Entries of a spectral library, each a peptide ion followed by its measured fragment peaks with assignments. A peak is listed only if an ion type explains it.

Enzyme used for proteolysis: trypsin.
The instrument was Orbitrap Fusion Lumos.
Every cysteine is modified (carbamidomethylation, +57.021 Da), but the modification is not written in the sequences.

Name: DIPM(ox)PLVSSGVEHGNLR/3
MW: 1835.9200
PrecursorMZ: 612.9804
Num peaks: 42
175.119 3 y1
183.149 6 internal-IP-CO
201.123 25 a2
211.144 11 internal-IP
217.100 4 internal-PM(ox)-CO
229.118 3 b2
245.095 46 internal-PM(ox)
298.667 4 y5 2+
310.213 6 internal-PLV
354.183 2 y6-H2O 2+
363.188 2 y6 2+
397.245 2 internal-PLVS
442.241 1 y4-NH3
455.232 3 internal-IPM(ox)P
459.268 9 y4
484.749 2 y9 2+
504.593 3 y14 3+
528.265 8 y10 2+
536.944 61 y15 3+
554.301 3 internal-PM(ox)PLV
577.799 15 y11 2+
591.648 1 parent-CH4SO 3+
596.326 12 y5
634.341 5 y12 2+
673.862 3 y13-H2O 2+
674.363 3 y13-H2O 2+ isotope
682.867 100 y13 2+
724.386 3 y14-CH4SO 2+
725.369 10 y6
756.385 5 y14 2+
772.912 5 y15-CH4SO 2+
804.911 11 y15 2+
805.413 12 y15 2+ isotope
824.437 2 y7
881.458 7 y8
968.490 9 y9
1013.496 2 b10
1037.512 2 y10-H2O
1055.522 25 y10
1154.590 13 y11
1267.675 2 y12
1364.726 13 y13
Confidence: 0.99

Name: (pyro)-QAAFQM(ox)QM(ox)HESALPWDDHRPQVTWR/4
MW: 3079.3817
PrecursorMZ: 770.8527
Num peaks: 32
175.119 9 y1
191.118 7 internal-AF-CO
219.113 3 internal-AF
276.101 3 internal-QM(ox)
276.134 4 internal-FQ
373.187 9 a4
401.182 7 b4
514.193 6 internal-PWDD
529.241 4 b5
531.596 25 y12 3+
531.783 3 y8-NH3 2+
540.297 100 y8 2+
597.810 15 y9 2+
655.324 9 y10 2+
676.276 4 b6
748.363 13 y11 2+
786.426 15 y6
787.885 9 y12-H2O 2+
796.890 93 y12 2+
851.390 14 y20 3+
853.432 10 y13 2+
888.950 8 y14 2+
894.076 4 y21 3+
932.466 22 y15 2+
943.098 3 y22 3+
987.980 3 y16-H2O 2+
996.987 8 y16 2+
997.489 12 y16 2+ isotope
1065.518 10 y17 2+
1079.586 4 y8
1375.541 8 b12
1488.628 3 b13
Confidence: 0.99

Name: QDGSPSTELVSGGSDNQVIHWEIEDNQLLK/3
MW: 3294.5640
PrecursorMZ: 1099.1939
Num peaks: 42
227.066 7 b2-NH3
244.093 15 b2
260.197 10 y2
301.114 9 b3
370.136 19 b4-H2O
371.120 14 b4-NH3
373.281 7 y3
388.147 31 b4
415.183 18 internal-PSTE
528.267 18 internal-PSTEL
555.205 10 b6-NH3
615.383 28 y5
627.335 11 internal-PSTELV
712.862 12 y11 2+
730.410 12 y6
859.453 14 y7
898.380 7 b9-NH3
915.404 8 b9
939.990 18 y15 2+
972.537 18 y8
996.462 16 b10-H2O
1014.475 12 b10
1041.019 9 y17 2+
1069.530 12 y18 2+
1093.192 32 parent-H2O 3+
1101.579 23 y9
1133.047 16 y20-NH3 2+
1141.557 100 y20 2+
1191.091 57 y21 2+
1239.126 7 y22-NH3 2+
1247.633 25 y22 2+
1248.135 53 y22 2+ isotope
1287.658 40 y10
1312.154 18 y23 2+
1312.656 35 y23 2+ isotope
1362.678 10 y24 2+
1363.180 23 y24 2+ isotope
1406.197 10 y25 2+
1424.718 44 y11
1454.721 52 y26 2+
1526.743 8 y28 2+
1537.802 23 y12
Confidence: 0.99